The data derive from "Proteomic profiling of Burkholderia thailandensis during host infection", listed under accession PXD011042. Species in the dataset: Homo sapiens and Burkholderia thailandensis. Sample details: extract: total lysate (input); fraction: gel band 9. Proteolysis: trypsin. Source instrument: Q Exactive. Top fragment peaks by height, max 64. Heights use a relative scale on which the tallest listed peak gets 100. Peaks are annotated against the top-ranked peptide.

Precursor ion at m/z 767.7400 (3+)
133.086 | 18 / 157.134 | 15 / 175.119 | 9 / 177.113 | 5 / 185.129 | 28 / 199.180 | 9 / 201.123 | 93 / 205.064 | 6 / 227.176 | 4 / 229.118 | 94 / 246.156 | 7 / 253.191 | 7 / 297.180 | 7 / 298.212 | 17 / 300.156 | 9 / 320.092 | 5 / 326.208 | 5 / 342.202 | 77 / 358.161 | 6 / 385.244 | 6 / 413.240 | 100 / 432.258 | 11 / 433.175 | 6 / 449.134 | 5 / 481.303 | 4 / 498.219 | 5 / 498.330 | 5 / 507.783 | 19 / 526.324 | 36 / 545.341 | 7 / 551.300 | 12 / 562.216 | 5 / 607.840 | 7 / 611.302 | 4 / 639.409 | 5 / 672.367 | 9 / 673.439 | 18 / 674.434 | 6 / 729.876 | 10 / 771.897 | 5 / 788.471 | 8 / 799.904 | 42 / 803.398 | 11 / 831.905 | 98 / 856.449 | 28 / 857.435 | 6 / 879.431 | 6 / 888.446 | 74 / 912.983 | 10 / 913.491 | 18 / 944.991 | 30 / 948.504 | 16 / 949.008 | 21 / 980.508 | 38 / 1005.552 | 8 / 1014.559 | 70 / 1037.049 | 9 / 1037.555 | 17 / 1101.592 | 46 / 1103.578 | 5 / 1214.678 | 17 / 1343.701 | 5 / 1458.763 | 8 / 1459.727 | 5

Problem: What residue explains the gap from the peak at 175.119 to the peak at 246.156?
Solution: The distance between the peaks is 71.037, which fits the residue mass of alanine (A), 71.037.

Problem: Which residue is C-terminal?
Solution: Residue: arginine (R).

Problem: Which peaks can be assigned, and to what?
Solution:
175.119 y1
246.156 y2
432.258 y4
545.341 y5
673.439 y6
788.471 y7
1014.559 y9
507.783 y9 2+
1101.592 y10
551.300 y10 2+
1214.678 y11
607.840 y11 2+
672.367 y12 2+
729.876 y13 2+
803.398 y14 2+
831.905 y15 2+
888.446 y16 2+
944.991 y17 2+
980.508 y18 2+
1037.049 y19 2+
229.118 b2
342.202 b3
413.240 b4
526.324 b5
639.409 b6
799.904 y15-CH4SO 2+
856.449 y16-CH4SO 2+
948.504 y18-CH4SO 2+
201.123 a2
385.244 a4
498.330 a5
157.134 internal-IA-CO
185.129 internal-IA
199.180 internal-II-CO
205.064 internal-GM(+15.99)
227.176 internal-II
298.212 internal-IIA
320.092 internal-GM(+15.99)D
358.161 internal-DEL
433.175 internal-LGM(+15.99)D
449.134 internal-GM(+15.99)DE
949.008 y18-CH4SO 2+ M+1
1037.555 y19 2+ M+1

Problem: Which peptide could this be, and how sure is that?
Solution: DIIAILGM(+15.99)DELSPEDKLSVAR (0.99)

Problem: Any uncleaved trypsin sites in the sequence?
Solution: 1 altogether: after K16.

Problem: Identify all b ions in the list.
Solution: b2, b3, b4, b5 and b6.